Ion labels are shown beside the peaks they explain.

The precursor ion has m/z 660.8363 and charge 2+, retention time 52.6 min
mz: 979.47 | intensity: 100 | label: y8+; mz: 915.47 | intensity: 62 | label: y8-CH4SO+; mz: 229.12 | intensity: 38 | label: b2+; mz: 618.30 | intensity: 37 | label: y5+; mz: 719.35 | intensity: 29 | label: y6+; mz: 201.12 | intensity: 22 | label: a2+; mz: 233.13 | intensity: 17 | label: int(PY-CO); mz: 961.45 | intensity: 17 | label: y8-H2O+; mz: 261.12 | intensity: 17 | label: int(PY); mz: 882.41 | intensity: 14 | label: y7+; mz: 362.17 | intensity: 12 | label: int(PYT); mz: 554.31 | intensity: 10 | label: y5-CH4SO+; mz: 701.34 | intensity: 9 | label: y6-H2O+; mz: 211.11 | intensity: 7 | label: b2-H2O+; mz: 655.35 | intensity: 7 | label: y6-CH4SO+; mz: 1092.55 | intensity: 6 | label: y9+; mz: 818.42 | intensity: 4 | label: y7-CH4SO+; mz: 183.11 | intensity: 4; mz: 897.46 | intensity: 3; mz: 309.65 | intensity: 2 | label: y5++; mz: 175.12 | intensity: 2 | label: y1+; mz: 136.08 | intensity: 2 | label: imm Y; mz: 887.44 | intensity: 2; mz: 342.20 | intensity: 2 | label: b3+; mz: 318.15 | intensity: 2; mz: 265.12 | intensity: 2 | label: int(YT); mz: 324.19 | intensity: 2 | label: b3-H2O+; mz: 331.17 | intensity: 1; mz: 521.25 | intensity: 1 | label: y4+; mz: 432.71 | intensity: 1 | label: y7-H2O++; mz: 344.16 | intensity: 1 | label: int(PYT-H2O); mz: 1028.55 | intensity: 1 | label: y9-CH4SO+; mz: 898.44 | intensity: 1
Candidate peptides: {"EVIPYTPAM(+15.99)QR": "99%"}
Elemental formula: C58H93N15O18S; Calculated monoisotopic mass: 1319.6544 Da; Matched intensity: 97%; Bond coverage: 7 of 10; Protein match: Heme oxygenase 1 (HMOX1, P09601); Residues: 103-113; Organism: Homo sapiens; Order not fixed by the main ion series: E1-V2, A8-Q10

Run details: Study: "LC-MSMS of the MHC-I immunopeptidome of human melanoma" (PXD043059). The origin of the sample is Homo sapiens. Experimental condition: extract: MHC class I immunoprecipitated peptides. Data were acquired on peptides that had not been treated with a protease. The spectra were recorded on orbitrap.